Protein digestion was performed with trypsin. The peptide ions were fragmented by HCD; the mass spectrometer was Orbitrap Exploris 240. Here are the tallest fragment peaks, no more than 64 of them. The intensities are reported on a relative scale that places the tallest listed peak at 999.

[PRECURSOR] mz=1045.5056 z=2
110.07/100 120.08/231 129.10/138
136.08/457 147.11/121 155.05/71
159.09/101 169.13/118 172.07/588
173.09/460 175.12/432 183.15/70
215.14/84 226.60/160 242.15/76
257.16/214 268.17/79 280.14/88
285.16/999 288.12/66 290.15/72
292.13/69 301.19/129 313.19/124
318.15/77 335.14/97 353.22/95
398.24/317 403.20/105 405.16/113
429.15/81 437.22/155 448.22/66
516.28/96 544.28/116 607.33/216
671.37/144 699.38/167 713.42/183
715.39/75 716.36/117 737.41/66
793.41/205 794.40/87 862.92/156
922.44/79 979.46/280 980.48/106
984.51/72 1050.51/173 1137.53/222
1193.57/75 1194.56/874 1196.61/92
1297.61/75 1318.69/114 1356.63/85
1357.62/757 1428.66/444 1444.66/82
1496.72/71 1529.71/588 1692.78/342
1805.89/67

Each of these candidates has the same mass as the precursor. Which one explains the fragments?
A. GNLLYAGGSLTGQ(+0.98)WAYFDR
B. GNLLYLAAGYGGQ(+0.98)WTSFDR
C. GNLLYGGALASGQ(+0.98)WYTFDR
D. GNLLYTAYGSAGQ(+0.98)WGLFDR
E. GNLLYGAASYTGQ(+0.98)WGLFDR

GNLLYTAYGSAGQ(+0.98)WGLFDR, choice D. b and y ions that find a matching peak: 8 for A, 8 for B, 8 for C, 18 for D and 13 for E.

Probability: 99%
Identified fragments: y(1) at 175.12, y(2) at 290.15, y(3) at 437.22, y(5) at 607.33, y(6) at 793.41, y(7) at 922.44, y(8) at 979.46, y(9) at 1050.51, y(10) at 1137.53, y(11) at 1194.56, y(12) at 1357.62, y(13) at 1428.66, y(14) at 1529.71, y(15) at 1692.78, b(2) at 172.07, b(3) at 285.16, b(4) at 398.24, b(13) at 1297.61, b(2)-NH3 at 155.05, b(5)-NH3 at 544.28, b(7)-H2O at 715.39, b(7)-NH3 at 716.36, a(3) at 257.16, internal TA at 173.09, internal AYG at 292.13, immonium F at 120.08, immonium Y at 136.08, immonium W at 159.09